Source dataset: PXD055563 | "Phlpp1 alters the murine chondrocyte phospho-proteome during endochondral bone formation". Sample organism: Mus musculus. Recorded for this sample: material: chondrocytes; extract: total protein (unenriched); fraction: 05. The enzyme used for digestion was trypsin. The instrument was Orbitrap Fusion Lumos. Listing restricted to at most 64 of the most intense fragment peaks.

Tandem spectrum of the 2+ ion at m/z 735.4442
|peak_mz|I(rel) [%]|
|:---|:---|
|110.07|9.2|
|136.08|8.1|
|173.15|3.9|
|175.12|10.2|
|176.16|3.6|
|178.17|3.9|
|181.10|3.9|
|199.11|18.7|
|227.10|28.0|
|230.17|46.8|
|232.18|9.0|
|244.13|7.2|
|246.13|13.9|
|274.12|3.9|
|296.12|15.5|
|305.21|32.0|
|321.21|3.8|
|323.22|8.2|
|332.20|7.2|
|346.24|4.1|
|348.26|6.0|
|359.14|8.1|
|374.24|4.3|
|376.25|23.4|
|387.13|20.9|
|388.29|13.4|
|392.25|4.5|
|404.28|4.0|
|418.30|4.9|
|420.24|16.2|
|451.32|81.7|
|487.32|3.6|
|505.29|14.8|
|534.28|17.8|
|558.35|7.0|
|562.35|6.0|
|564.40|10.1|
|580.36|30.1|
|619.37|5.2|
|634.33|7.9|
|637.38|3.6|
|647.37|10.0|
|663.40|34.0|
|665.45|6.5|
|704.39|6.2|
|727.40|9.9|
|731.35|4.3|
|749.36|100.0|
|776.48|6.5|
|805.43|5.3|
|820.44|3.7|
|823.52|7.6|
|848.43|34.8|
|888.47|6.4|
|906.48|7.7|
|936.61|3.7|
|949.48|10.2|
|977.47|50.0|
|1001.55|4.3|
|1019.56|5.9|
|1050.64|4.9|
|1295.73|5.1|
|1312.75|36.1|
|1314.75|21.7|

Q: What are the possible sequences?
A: (tmtpro)-DNLGTTIK(tmtpro)
Confidence: 0.99

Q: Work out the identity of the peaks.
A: 305.21 is intact tag, 392.25 is a(1)+, 420.24 is b(1)+, 451.32 is y(1)+, 534.28 is b(2)+, 564.40 is y(2)+, 619.37 is a(3)+, 647.37 is b(3)+, 665.45 is y(3)+, 704.39 is b(4)+, 805.43 is b(5)+, 823.52 is y(5)+, 888.47 is b(6)-H2O+, 906.48 is b(6)+, 936.61 is y(6)+, 1001.55 is b(7)-H2O+, 1019.56 is b(7)+, 1050.64 is y(7)+

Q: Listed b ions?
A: b1, b2, b3, b4, b5, b6 and b7.

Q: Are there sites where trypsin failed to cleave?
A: Zero.